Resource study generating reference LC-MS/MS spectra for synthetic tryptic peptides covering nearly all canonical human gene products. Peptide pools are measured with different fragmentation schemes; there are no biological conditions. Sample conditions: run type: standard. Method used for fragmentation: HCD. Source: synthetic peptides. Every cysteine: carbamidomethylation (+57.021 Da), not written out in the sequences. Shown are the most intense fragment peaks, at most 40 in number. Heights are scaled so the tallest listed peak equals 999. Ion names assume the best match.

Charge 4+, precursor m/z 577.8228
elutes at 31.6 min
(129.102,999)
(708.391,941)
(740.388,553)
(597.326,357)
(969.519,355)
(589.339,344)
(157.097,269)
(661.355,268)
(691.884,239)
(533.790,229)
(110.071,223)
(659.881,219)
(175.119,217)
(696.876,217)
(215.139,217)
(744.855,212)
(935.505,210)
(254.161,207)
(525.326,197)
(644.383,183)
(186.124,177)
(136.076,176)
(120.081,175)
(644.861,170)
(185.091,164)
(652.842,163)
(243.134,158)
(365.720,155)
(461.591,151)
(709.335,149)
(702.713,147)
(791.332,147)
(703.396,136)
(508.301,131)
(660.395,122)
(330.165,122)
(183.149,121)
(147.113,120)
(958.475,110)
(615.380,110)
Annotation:
m/z 120.081: immonium F
m/z 136.076: immonium Y
m/z 175.119: y1
m/z 186.124: b2
m/z 254.161: int(PR)
m/z 365.720: b7(2+)
m/z 508.301: y4-NH3
m/z 525.326: y4
m/z 597.326: y10(2+)
m/z 615.380: b6-H2O
m/z 652.842: y11-NH3(2+)
m/z 661.355: y11(2+)
m/z 696.876: y12(2+)
m/z 708.391: y19(3+)
m/z 740.388: y13(2+)
m/z 935.505: y17(2+)
Best match: GKPRPPPVSAQSAFSYIPPRR
Est. probability: 0.90
Modified residues: none | Theoretical neutral mass: 2307.2600 Da | Precursor mass error: +0.9 ppm | Intensity explained: 44% | Backbone bonds with an ion: 9 of 20 | Measured neutral mass: 2307.262 Da | Stretches of unproven order: G1-K2, P3-R4, S12-I17, P18-R20